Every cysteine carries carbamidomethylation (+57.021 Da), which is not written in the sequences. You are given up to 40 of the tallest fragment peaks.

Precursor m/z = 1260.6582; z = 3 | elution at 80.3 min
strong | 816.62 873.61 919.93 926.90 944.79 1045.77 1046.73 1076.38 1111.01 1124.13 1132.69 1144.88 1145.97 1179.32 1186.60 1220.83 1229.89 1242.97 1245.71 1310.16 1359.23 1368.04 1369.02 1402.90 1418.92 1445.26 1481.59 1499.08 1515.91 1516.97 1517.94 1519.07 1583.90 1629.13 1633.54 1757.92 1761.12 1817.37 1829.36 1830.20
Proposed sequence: LN(deam)GGAM(ox)RVPTPNVSLVDLVAELNQEVTAEEVNAALK as its M+1 isotope (0.75); LN(deam)GGAM(ox)RVPTPN(deam)VSLVDLVAELNQEVTAEEVNAALK (0.10)
Species: Bacillus subtilis | Precursor neutral mass: 3778.953 Da (M+1 peak)
Ions assigned for the leading candidate: 1045.77 y10; 1515.91 y14; 1368.04 b26^2+; 1046.73 y10 13C; 944.79 y9; 1516.97 y14 13C; 873.61 y8; 1076.38 b21^2+; 1132.69 b22^2+; 1829.36 y17; 1144.88 y11; 926.90 b18^2+; 1817.37 b35^2+; 1830.20 y17 13C; 1629.13 y15; 816.62 b8; 1757.92 y16

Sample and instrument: The sample comes from Bacillus subtilis subsp. subtilis str. 168. Sample details: strain: 168 trp+; material: cells (intracellular proteins); extract: Lys-C digest; method: LTQ Orbitrap Elite, CID. The technique used to fragment the peptides was CID. Fragment m/z values are accurate only to about 0.5.